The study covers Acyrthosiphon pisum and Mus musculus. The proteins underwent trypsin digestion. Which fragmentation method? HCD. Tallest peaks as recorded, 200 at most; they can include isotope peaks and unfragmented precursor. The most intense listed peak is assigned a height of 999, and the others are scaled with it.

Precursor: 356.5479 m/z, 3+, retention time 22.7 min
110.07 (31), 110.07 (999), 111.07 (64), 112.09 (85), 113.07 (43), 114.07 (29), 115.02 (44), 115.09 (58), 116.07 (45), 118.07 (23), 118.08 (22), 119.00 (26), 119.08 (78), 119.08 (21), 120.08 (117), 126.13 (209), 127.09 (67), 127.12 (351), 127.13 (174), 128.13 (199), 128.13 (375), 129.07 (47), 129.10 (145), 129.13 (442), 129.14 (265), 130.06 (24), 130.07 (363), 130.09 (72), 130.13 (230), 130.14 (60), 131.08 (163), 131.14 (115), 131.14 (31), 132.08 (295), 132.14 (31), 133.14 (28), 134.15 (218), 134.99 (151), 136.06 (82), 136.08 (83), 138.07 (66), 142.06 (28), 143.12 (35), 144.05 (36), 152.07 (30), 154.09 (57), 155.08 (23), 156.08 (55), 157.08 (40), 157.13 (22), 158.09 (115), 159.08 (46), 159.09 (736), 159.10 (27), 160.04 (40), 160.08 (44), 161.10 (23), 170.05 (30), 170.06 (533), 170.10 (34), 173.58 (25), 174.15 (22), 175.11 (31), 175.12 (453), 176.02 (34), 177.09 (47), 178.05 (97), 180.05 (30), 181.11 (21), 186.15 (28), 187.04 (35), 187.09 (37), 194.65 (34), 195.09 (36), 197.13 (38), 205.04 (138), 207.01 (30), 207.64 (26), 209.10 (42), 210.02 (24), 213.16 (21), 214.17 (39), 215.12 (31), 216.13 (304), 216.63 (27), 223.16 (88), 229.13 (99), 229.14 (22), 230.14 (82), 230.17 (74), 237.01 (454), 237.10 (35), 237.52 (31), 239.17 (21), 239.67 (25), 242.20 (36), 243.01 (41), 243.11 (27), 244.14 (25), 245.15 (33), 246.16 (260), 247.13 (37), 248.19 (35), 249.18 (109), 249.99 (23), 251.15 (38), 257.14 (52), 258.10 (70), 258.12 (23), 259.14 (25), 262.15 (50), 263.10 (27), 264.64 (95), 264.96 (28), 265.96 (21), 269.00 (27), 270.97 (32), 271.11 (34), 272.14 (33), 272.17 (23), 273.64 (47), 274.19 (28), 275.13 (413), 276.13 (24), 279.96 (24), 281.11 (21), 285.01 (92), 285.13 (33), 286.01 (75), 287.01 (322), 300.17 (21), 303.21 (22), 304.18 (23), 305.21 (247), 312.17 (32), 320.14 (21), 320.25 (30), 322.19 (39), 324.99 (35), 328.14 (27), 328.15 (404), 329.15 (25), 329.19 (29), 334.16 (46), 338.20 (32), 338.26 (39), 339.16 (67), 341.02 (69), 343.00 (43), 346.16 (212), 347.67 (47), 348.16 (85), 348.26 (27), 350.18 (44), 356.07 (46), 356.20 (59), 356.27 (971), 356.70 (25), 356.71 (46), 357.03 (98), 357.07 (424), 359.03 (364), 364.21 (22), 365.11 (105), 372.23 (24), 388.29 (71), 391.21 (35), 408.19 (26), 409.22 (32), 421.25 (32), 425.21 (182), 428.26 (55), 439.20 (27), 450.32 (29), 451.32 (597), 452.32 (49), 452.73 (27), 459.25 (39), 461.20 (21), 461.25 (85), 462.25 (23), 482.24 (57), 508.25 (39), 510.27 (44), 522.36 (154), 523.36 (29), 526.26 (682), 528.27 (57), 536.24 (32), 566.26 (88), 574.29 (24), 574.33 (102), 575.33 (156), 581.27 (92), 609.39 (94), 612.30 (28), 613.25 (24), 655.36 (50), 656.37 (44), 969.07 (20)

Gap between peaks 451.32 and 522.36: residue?
Gap: 71.04 | Match: alanine (A) | Residue mass: 71.04

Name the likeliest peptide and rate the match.
HHAISAK[+304.2071] - 0.95

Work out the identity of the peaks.
imm H = 110.07, imm H 13C = 111.07, reporter ion = 126.13, reporter ion = 127.12, reporter ion = 127.13, reporter ion = 128.13, reporter ion = 128.13, reporter ion = 129.13, reporter ion = 129.14, reporter ion = 130.13, reporter ion = 130.14, reporter ion = 131.14, reporter ion = 131.14, reporter ion = 132.14, reporter ion = 133.14, reporter ion = 134.15, b2^2+ = 138.07, b3^2+ = 173.58, a2 = 247.13, b5-H2O^2+ = 264.64, b5^2+ = 273.64, b2 = 275.13, b2 13C = 276.13, cleaved tag = 305.21, int HAI = 322.19, b3-H2O = 328.15, b3-H2O 13C = 329.15, b3 = 346.16, int HAIS = 409.22, y1 = 451.32, y1 13C = 452.32, b4 = 459.25, y2 = 522.36, y2 13C = 523.36, b5-H2O = 528.27, y3 = 609.39

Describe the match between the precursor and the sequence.
Theory gives m/z 356.5475; the error is then +1.0 ppm.

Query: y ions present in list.
y1, y2 and y3.